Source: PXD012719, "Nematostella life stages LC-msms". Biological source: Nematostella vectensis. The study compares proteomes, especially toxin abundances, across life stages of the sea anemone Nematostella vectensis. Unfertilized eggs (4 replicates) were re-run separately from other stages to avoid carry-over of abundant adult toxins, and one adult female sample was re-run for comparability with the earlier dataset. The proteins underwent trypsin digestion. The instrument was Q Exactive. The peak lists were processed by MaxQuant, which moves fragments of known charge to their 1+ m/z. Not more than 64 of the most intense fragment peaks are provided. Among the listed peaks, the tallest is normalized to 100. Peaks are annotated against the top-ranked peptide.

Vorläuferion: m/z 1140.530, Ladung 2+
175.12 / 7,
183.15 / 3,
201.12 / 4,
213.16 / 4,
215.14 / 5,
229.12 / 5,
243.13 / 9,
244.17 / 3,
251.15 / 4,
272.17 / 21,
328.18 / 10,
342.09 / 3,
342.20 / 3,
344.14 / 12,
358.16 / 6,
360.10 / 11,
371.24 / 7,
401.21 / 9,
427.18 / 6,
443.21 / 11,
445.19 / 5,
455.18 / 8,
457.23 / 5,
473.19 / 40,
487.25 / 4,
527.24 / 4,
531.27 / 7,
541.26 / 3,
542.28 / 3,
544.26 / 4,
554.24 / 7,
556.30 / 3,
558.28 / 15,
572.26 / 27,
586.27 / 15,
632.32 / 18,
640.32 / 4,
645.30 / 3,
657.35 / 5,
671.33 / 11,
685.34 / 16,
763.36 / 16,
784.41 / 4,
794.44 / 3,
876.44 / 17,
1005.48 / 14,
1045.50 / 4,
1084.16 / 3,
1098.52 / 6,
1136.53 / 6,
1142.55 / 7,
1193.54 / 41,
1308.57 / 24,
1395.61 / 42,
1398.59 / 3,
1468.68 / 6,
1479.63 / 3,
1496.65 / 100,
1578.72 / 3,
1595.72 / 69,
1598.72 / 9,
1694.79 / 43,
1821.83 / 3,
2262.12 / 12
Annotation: y1 (175.12), y2 (272.17), y3 (371.24), y4 (531.27), y5 (632.32), y6 (763.36), y7 (876.44), y8 (1005.48), y9 (1136.53), y10 (1193.54), y11 (1308.57), y12 (1395.61), y13 (1496.65), y14 (1595.72), y15 (1694.79), b2 (243.13), b3 (358.16), b4 (473.19), b5 (586.27), b6 (685.34), b7 (784.41), y13-NH3 (1479.63), b4-H2O (455.18), a2 (215.14), a4 (445.19), a5 (558.28), a6 (657.35), internal VT (201.12), internal IV (213.16), internal DI (229.12), internal DIV (328.18), internal EDD-H2O (342.09), internal DDI (344.14), internal EDD (360.10), internal DDIV (443.21)
Ranking:
#1 IEDDIVVTSDGMELMTC(cam)VPR - firm
Molecular formula: C94H158N24O35S3
Theoretical neutral mass: 2279.0484 Da
Share of listed intensity explained: 79%
Stretches of unproven order: I1-E2